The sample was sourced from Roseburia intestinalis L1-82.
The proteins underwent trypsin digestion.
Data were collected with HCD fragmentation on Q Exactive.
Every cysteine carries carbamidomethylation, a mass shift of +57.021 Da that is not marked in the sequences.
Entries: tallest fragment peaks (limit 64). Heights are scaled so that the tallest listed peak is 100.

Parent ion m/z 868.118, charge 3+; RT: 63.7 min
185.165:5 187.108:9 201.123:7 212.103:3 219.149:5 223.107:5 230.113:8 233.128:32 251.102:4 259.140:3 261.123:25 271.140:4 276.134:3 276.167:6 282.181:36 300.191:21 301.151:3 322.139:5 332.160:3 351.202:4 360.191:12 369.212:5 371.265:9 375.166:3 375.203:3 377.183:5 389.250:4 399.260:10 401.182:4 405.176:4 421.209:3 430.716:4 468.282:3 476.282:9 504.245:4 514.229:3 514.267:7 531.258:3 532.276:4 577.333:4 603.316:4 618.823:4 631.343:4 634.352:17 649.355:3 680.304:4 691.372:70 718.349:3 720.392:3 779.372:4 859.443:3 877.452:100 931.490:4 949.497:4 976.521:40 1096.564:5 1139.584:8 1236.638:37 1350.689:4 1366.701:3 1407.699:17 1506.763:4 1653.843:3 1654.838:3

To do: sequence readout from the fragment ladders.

The precursor sits at m/z 868.118 with charge 3+, so the neutral mass is 2601.332 Da.

y series, C-terminal end first, starting from the mass of water plus a proton (19.018):
y2 276.167: +257.149 = a gap (could be E + K, or R + T, in either order)
y3 389.250: +113.083 = L/I
y4 476.282: +87.032 = S
y5 577.333: +101.051 = T
y6 634.352: +57.019 = G
y7 691.372: +57.020 = G
y8 877.452: +186.080 = W
y9 976.521: +99.069 = V
y10 1139.584: +163.063 = Y
y11 1236.638: +97.054 = P
y12 1350.689: +114.051 = N
y13 1407.699: +57.010 = G
y14 1506.763: +99.064 = V
y15 1653.843: +147.080 = F
MH+ exceeds the last y ion by 948.50, corresponding to a stretch of undetermined residues

b series, N-terminal end first, starting from the mass of a proton (1.007):
b2 187.108: +186.101 = a gap (could be S + V, in either order)
b3 300.191: +113.083 = L/I
b4 399.260: +99.069 = V
b6 649.355: +250.095 = a gap (could be S + Y, in either order)
b7 720.392: +71.037 = A
b9 949.497: +229.105 = a gap (could be Q + T, in either order)
b10 1096.564: +147.067 = F
b? 1366.701: +270.137 = a gap (could be N + R, in either order)

From these steps alone: [gap 186.101]LV[gap 250.095]A[gap 229.105]FVGNPYVWGGTSL[gap 257.149]. L is written for L/I.

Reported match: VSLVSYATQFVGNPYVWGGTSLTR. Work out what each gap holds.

VS accounts for the 186.101 gap (calc. 186.100).
SY accounts for the 250.095 gap (calc. 250.095).
TQ accounts for the 229.105 gap (calc. 229.106).
TR accounts for the 257.149 gap (calc. 257.149).
Peptide mass: 2601.323 Da (calculated).

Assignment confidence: 0.99
Peak assignments:
877.452 y8
691.372 y7
976.521 y9
1236.638 y11
282.181 b3-H2O
233.128 internal PY-CO
261.123 internal PY
300.191 b3
1407.699 y13
634.352 y6
360.191 internal PYV
399.260 b4
187.108 b2
476.282 y4
371.265 a4
230.113 internal TQ
1139.584 y10
201.123 internal SL
276.167 y2
223.107 internal SY-CO
377.183 internal TQF
1096.564 b10
322.139 internal SYA
251.102 internal SY
577.333 y5
1506.763 y14
1350.689 y12
618.823 y11++
931.490 b9-H2O
949.497 b9
631.343 b6-H2O
389.250 y3
271.140 internal VGN
430.716 y8-NH3++
276.134 internal QF
375.203 internal QFV
259.140 y2-NH3
720.392 b7
1366.701 b13
212.103 internal NP
301.151 internal ATQ
649.355 b6
859.443 y8-H2O
1654.838 y15 M+1
468.282 b5-H2O
375.166 internal NPY
421.209 internal VSYA
1653.843 y15